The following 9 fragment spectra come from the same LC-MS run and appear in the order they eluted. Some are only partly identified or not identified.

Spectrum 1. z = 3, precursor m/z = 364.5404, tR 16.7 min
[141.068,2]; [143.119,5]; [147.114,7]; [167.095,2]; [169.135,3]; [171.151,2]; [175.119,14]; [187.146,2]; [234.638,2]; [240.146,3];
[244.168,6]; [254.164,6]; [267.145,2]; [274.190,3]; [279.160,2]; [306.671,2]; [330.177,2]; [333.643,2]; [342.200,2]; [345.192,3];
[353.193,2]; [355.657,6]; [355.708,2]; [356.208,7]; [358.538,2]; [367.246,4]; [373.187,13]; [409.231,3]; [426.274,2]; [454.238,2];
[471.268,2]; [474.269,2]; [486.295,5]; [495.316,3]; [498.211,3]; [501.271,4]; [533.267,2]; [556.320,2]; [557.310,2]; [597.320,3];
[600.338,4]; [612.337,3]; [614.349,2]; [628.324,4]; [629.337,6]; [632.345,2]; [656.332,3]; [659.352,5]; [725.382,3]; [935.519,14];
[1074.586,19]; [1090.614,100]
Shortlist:
1. RPLQEH[Carbamidomethyl]VR | 0.75
Interpreted peaks:
  175.119 y_1
  234.638 y_3++
  254.164 b_2
  274.190 y_2
  358.538 parent-H2O+++
  367.246 b_3
  495.316 b_4
  597.320 y_4
  725.382 y_5
  935.519 y_7

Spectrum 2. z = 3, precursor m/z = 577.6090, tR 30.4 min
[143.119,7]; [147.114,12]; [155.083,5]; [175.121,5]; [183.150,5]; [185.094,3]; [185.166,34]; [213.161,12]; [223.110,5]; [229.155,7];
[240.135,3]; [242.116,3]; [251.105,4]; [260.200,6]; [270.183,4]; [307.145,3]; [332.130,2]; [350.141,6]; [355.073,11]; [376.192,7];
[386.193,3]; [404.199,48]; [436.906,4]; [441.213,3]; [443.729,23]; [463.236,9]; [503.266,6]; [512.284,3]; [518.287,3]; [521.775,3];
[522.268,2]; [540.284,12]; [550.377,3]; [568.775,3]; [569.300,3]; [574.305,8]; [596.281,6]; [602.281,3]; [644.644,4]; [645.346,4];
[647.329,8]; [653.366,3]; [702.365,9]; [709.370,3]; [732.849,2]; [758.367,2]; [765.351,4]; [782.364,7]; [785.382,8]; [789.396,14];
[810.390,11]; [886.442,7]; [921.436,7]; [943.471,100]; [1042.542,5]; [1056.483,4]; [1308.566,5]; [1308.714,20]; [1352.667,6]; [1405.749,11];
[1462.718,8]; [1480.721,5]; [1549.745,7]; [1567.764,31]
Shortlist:
1. YSQKEDK[Acetyl]YEEEIK | 0.80
2. YSQK[Acetyl]EDKYEEEIK | 0.10
These differ only in where the modification sits.
Interpreted peaks, assuming the first:
  143.119 imm. K(ac)
  147.114 y_1
  223.110 a_2
  251.105 b_2
  260.200 y_2
  518.287 y_4
  647.329 y_5
  810.390 y_6
  921.436 b_7
  1352.667 y_10
  1462.718 y_11-H2O
  1480.721 y_11
  1549.745 y_12-H2O
  1567.764 y_12

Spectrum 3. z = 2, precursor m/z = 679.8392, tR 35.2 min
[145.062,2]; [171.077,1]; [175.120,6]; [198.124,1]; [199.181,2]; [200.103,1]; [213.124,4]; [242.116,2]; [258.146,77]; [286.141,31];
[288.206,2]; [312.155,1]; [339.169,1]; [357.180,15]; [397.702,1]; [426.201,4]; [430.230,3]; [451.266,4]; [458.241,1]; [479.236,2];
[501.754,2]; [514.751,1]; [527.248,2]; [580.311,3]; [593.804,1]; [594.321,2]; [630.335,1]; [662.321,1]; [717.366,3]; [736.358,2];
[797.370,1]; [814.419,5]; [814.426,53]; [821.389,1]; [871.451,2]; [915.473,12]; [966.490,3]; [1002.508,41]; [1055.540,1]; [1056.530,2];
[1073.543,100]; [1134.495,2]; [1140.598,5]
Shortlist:
1. [Carbamidomethyl]-DIASTPHELYR | 0.40
2. D[Carbamidomethyl]IASTPHELYR | 0.10
These differ only in where the modification sits.
Interpreted peaks, assuming the first:
  145.062 a_1
  175.120 y_1
  258.146 a_2
  286.141 b_2
  339.169 b_3-H2O
  357.180 b_3
  426.201 b_4-H2O
  451.266 y_3
  458.241 y_7++
  501.754 y_8++
  527.248 b_5-H2O
  580.311 y_4
  717.366 y_5
  814.419 y_6
  915.473 y_7
  1002.508 y_8
  1055.540 y_9-H2O
  1056.530 y_9-NH3
  1073.543 y_9

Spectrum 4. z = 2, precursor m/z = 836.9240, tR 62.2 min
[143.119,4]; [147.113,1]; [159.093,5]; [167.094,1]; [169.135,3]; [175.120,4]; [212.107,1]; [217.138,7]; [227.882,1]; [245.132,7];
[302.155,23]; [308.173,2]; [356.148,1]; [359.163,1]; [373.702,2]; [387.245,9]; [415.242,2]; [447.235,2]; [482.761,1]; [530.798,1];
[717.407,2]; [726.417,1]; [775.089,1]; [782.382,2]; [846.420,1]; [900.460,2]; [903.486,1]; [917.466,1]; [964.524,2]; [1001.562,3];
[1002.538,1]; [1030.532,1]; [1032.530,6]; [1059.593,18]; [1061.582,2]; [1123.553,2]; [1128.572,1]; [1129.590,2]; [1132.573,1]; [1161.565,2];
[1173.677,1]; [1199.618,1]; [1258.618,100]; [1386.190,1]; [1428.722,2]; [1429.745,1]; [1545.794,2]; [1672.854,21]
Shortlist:
1. IMGIPEEE[Carbamidomethyl]QMGLLR | 0.65
2. IMGIPEE[Carbamidomethyl]EQMGLLR | 0.05
These differ only in where the modification sits.
Interpreted peaks, assuming the first:
  175.120 y_1
  217.138 a_2
  245.132 b_2
  302.155 b_3
  356.148 int PEE
  387.245 a_4
  415.242 b_4
  717.407 y_6
  903.486 y_7
  1032.530 y_8
  1161.565 y_9
  1258.618 y_10
  1428.722 y_12
  1672.854 parent

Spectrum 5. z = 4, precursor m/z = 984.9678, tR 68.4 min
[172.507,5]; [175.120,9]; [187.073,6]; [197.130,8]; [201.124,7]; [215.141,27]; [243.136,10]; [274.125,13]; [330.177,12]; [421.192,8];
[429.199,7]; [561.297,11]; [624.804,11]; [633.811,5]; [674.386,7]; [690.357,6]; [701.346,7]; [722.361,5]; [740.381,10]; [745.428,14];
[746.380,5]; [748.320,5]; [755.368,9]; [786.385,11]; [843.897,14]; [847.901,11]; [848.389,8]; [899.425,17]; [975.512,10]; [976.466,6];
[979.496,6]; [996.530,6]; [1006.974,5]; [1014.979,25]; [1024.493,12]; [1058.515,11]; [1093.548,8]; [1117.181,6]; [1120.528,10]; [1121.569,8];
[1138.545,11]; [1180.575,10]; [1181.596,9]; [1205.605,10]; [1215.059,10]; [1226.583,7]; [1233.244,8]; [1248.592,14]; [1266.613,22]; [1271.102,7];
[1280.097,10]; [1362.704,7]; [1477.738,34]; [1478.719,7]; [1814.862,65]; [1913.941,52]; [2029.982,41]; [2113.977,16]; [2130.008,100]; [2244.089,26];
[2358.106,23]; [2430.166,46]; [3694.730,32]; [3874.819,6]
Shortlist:
1. EIGEATEH[Carbamidomethyl]LTQLEADLTDVQDENFNANHALSGLER | 0.60
2. EIGEATE[Carbamidomethyl]HLTQLEADLTDVQDENFNANHALSGLER | 0.05
These differ only in where the modification sits.
Interpreted peaks, assuming the first:
  175.120 y_1
  187.073 int GE
  201.124 int LS
  215.141 a_2
  243.136 b_2
  429.199 b_4
  561.297 y_5
  624.804 b_11-H2O++
  633.811 b_11++
  674.386 y_6
  690.357 b_12++
  745.428 y_7
  786.385 y_14++
  843.897 y_15++
  847.901 b_15++
  899.425 y_16-NH3++
  979.496 y_9-NH3
  996.530 y_9
  1014.979 y_18++
  1120.528 b_10-H2O
  1138.545 b_10
  1181.596 y_11
  1215.059 y_22++
  1248.592 b_11-H2O
  1266.613 b_11
  1271.102 y_23-NH3++
  1814.862 y_16
  1913.941 y_17
  2130.008 y_19
  2358.106 y_21
  3694.730 y_33

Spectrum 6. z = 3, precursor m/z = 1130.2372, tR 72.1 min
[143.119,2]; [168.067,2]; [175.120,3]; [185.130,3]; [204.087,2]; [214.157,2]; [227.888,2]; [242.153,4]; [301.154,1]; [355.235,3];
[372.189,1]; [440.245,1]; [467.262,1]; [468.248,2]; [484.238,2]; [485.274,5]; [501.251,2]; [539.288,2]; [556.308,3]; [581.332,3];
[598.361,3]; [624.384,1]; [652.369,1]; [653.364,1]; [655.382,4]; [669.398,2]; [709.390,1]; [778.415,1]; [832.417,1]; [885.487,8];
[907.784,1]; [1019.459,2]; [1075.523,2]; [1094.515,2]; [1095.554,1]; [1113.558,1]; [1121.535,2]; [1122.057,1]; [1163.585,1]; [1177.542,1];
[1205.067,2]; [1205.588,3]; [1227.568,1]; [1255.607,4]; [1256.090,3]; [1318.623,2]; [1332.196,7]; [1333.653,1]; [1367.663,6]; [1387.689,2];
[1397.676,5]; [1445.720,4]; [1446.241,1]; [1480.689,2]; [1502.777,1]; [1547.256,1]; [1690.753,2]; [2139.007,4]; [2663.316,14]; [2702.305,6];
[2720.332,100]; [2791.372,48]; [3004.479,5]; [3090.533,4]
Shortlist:
1. LALSNVAPLTGNVYSGFGFH[Carbamidomethyl]SAQDSALLYYR | 0.35
Interpreted peaks:
  175.120 y_1
  185.130 b_2
  301.154 int SNV
  372.189 int SNVA
  501.251 y_3
  581.332 b_6-NH3
  598.361 b_6
  652.369 b_7-NH3
  669.398 b_7
  885.487 y_7
  1095.554 b_21++
  1205.067 y_21++
  1255.607 y_22++
  1387.689 y_25-NH3++
  1445.720 y_26++
  2139.007 y_18
  2702.305 y_24-H2O
  2720.332 y_24
  2791.372 y_25
  3004.479 y_27

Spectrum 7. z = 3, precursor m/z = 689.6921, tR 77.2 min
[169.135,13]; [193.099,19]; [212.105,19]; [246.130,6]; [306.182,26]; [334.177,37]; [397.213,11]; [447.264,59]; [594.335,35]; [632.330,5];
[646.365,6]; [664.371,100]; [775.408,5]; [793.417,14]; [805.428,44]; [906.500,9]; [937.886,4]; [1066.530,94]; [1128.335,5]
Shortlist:
1. [Carbamidomethyl]-YLIFPNPVC[Carbamidomethyl]LEPGISYK | 0.75
Interpreted peaks:
  193.099 a_1
  212.105 int PN
  306.182 a_2
  334.177 b_2
  397.213 y_3
  447.264 b_3
  594.335 b_4
  646.365 y_6-H2O
  664.371 y_6
  775.408 y_7-H2O
  793.417 y_7
  805.428 b_6
  906.500 y_8
  1066.530 y_9

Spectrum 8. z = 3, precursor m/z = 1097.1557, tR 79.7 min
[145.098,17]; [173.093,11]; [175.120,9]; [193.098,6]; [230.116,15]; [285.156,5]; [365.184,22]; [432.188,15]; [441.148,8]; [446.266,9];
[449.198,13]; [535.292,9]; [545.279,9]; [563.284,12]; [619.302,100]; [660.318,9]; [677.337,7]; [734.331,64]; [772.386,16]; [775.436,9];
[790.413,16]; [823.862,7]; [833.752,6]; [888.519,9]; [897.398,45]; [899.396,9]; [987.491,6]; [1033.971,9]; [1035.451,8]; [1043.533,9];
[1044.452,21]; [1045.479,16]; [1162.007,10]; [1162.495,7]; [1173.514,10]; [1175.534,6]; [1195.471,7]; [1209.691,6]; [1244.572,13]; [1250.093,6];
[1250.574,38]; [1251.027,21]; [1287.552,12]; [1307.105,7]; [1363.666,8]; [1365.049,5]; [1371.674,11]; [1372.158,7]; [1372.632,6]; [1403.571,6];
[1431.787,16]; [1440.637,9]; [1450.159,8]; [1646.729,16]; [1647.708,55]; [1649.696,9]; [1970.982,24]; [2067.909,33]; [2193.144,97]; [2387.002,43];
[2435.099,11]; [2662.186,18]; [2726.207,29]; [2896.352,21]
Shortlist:
1. TAGYGINILGM[Oxidation]DPLSTPFDNEFYNGLC[Carbamidomethyl]NR with an aluminium ion in place of three protons (+23.958 Da) (unlocalised) | 0.25
2. TAGYGINILGMDP[Oxidation]LSTPFDNEFYNGLC[Carbamidomethyl]NR with an aluminium ion in place of three protons (+23.958 Da); the site is not settled | 0.10
These differ only in where the modification sits.
Interpreted peaks, assuming the first:
  145.098 a_2
  173.093 b_2
  175.120 y_1
  230.116 b_3
  285.156 int GIN
  432.188 b_5-H2O
  449.198 y_3
  535.292 a_6
  545.279 b_6-H2O
  563.284 b_6
  619.302 y_5
  677.337 b_7
  772.386 b_8-H2O
  790.413 b_8
  1307.105 y_22++
  1440.637 y_25-NH3++
  2067.909 y_17
  2387.002 y_20

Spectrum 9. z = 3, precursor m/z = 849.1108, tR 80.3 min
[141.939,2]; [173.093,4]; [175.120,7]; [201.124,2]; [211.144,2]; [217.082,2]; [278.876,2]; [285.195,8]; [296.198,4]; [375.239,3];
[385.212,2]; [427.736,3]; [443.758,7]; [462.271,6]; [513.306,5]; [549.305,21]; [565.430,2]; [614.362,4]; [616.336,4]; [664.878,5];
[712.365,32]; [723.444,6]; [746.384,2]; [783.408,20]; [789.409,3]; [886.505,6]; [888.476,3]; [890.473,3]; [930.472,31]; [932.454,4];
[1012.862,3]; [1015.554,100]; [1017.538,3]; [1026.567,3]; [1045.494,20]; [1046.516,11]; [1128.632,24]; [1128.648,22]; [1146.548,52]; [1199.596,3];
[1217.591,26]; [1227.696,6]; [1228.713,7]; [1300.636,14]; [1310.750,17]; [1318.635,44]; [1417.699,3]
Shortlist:
1. [Carbamidomethyl]-VKVEPLYELVTATDFAYSSTVR | 0.45
2. VK[Carbamidomethyl]VEPLYELVTATDFAYSSTVR | 0.25
These differ only in where the modification sits.
Interpreted peaks, assuming the first:
  173.093 int TA
  175.120 y_1
  201.124 int VT
  211.144 int PL
  217.082 int TD
  285.195 b_2
  375.239 y_3
  443.758 b_7++
  462.271 y_4
  513.306 b_4
  549.305 y_5
  614.362 b_10++
  616.336 int PLYEL
  664.878 b_11++
  712.365 y_6
  723.444 b_6
  783.408 y_7
  886.505 b_7
  930.472 y_8
  1015.554 b_8
  1045.494 y_9
  1128.632 b_9
  1146.548 y_10
  1199.596 y_11-H2O
  1217.591 y_11
  1227.696 b_10
  1300.636 y_12-H2O
  1310.750 b_11-H2O
  1318.635 y_12
  1417.699 y_13

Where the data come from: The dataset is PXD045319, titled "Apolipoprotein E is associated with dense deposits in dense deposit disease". The sample material stems from Homo sapiens. Sample conditions: material: laser-microdissected glomeruli (FFPE kidney biopsy); clinical group: C3 glomerulonephritis. Proteolysis was carried out with trypsin.